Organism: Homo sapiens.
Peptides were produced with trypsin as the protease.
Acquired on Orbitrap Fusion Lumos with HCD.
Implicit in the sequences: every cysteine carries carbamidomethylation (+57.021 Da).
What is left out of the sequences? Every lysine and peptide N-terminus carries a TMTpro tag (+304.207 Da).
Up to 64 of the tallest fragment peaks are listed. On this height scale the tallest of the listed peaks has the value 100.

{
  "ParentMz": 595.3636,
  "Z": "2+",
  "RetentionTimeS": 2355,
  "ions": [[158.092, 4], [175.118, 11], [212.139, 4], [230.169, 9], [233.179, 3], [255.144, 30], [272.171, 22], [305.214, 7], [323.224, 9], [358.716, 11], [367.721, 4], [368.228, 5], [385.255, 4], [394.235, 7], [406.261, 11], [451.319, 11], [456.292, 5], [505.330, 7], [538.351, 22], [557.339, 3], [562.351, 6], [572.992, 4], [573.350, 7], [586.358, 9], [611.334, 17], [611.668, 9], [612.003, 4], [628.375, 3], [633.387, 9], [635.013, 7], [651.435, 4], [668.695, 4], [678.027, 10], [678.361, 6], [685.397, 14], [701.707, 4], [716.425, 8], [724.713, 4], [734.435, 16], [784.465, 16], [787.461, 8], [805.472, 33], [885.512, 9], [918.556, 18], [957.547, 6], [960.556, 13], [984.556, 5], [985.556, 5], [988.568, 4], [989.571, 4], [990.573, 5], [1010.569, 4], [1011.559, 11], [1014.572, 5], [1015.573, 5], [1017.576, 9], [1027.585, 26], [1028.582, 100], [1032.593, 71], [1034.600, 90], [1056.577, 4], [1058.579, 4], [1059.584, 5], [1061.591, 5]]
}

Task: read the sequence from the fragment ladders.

Precursor at m/z 595.3636 and 2+, hence neutral mass 1188.713 Da.

y series (read from the C-terminus; start 19.018, water plus a proton):
y1 175.118: +156.100 = R
y2 272.171: +97.053 = P
y3 385.255: +113.084 = L/I
y4 456.292: +71.037 = A
y5 557.339: +101.047 = T
y6 628.375: +71.036 = A
y7 685.397: +57.022 = G
y8 784.465: +99.068 = V
Gap between the last y ion and the whole peptide (MH+): 405.25 = T with the terminal +304.21

Stepping through the b ions from the N-terminus, beginning from a proton (1.007):
b1 406.261: +405.254 = T with the terminal +304.21
b2 505.330: +99.069 = V
b3 562.351: +57.021 = G
b4 633.387: +71.036 = A
b5 734.435: +101.048 = T
b6 805.472: +71.037 = A
b7 918.556: +113.084 = L/I
Subtract the last b ion from the whole peptide (MH+, less water): 253.15 = a gap that could be P + R

Matched peptide: TVGATALPR. Calculated mass: 1188.715 Da. The masses do not tell L from I, so that choice is not read from the ladders.

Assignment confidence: high, 99%
Marked peaks: [(175.12, "y1"), (272.17, "y2"), (385.26, "y3"), (456.29, "y4"), (557.34, "y5"), (628.38, "y6"), (685.40, "y7"), (784.47, "y8"), (406.26, "b1"), (505.33, "b2"), (562.35, "b3"), (633.39, "b4"), (734.44, "b5"), (805.47, "b6"), (918.56, "b7"), (158.09, "y1-NH3"), (255.14, "y2-NH3"), (368.23, "y3-NH3"), (716.43, "b5-H2O"), (787.46, "b6-H2O"), (586.36, "precursor-H2O++"), (305.21, "intact tag")]